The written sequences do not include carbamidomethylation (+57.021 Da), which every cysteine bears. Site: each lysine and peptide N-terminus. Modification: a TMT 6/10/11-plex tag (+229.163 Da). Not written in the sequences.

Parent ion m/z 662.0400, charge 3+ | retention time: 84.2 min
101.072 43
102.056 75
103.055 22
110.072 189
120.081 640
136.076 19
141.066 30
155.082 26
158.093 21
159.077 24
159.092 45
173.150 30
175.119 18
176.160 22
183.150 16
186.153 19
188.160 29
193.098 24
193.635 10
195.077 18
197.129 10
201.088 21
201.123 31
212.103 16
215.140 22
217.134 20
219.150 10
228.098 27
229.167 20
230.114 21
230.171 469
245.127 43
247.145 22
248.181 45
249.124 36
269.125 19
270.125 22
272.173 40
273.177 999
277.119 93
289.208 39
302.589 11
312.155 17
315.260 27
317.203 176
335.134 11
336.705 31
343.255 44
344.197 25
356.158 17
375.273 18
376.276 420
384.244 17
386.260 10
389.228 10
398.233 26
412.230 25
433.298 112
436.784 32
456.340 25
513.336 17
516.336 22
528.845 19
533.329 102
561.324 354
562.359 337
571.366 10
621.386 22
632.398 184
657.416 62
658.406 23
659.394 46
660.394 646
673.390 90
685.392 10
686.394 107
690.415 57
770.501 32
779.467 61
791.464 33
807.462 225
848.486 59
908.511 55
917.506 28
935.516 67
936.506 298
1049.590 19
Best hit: SPFVFELSGTQWK [99%]
Mods: only the fixed ones | Elemental formula: C89[13C]8H144N18[15N]2O24 | Mass error: +5.6 ppm | Explained intensity: 66% | Bonds covered: 11 of 12 | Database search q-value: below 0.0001 | From protein: Leucine-rich repeat-containing protein 2 (Lrrc2, Q8VDB8)
Peak annotations: 101.072 imm. Q; 102.056 imm. E; 120.081 imm. F; 141.066 internal GT-H2O; 159.077 internal GT; 159.092 imm. W; 201.123 internal LS; 212.103 internal TQ-H2O; 217.134 internal PF-CO; 219.150 internal FV-CO; 230.114 internal TQ; 230.171 intact tag; 245.127 internal PF; 247.145 internal FV; 249.124 internal FE-CO; 277.119 internal FE; 289.208 a1; 317.203 b1; 344.197 internal PFV; 376.276 y1; 386.260 a2; 533.329 a3; 561.324 b3; 562.359 y2; 632.398 a4; 660.394 b4; 673.390 y3-NH3; 690.415 y3; 779.467 a5; 791.464 y4; 807.462 b5; 848.486 y5; 908.511 a6; 917.506 y6-H2O; 935.516 y6; 936.506 b6; 1049.590 b7

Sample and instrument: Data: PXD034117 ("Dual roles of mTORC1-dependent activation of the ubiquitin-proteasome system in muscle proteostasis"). The material is from Mus musculus. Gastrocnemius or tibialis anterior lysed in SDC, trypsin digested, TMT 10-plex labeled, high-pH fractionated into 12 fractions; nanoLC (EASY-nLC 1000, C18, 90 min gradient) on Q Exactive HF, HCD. Recorded for this sample: material: skeletal muscle. Digestion protease: trypsin. What were the spectra measured on? Q Exactive HF.